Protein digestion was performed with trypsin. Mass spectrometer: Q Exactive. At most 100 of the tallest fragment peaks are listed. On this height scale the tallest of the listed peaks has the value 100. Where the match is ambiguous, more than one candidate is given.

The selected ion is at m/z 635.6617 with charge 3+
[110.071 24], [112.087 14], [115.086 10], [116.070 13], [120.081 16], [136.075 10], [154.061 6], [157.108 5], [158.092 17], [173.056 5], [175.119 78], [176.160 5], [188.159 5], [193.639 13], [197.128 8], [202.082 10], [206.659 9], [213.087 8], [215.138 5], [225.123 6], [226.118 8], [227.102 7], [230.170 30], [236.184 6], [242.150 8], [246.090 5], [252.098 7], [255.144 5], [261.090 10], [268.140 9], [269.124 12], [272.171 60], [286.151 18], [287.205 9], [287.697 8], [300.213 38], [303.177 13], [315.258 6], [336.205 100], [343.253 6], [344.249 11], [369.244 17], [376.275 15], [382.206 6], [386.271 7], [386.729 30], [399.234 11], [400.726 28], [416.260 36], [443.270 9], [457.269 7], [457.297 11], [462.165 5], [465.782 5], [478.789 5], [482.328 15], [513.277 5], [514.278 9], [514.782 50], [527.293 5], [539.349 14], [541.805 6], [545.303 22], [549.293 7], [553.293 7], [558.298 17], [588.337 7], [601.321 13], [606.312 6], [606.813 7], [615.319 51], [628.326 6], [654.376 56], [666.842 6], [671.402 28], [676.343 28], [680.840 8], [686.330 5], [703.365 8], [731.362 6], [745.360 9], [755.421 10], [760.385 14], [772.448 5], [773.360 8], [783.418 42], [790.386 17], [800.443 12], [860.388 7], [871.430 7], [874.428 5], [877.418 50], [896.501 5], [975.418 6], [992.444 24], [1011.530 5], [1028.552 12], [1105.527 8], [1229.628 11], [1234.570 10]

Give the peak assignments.
immonium R-NH3 = 112.087; y1-H2O = 157.108; y1-NH3 = 158.092; internal GD = 173.056; y1 = 175.119; b1++ = 193.639; internal SN = 202.082; cleaved tag = 230.170; internal LQ = 242.150; internal NM = 246.090; internal ME = 261.090; y2-NH3 = 286.151; y2 = 303.177; b4++ = 336.205; b1 = 386.271; y3-NH3 = 399.234; b5++ = 400.726; y3 = 416.260; b6++ = 457.269; internal SNME = 462.165; b2-NH3 = 482.328; b7++ = 514.782; y4-H2O = 527.293; b3-NH3 = 539.349; y4 = 545.303; b8-H2O++ = 549.293; b8++ = 558.298; b9-H2O++ = 606.312; b9-H2O++ isotope = 606.813; b9++ = 615.319; b4-NH3 = 654.376; b4 = 671.402; y5 = 676.343; b10++ = 680.840; b11++ = 745.360; a5 = 772.448; y6-NH3 = 773.360; b5-NH3 = 783.418; y6 = 790.386; b5 = 800.443; y7-NH3 = 860.388; y7 = 877.418; b6-NH3 = 896.501; y8-NH3 = 975.418; y8 = 992.444; b7-NH3 = 1011.530; b7 = 1028.552; y9 = 1105.527; b9 = 1229.628; y10 = 1234.570

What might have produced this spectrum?
(tmt)-RIGDELDSNMELQR, confident, 99%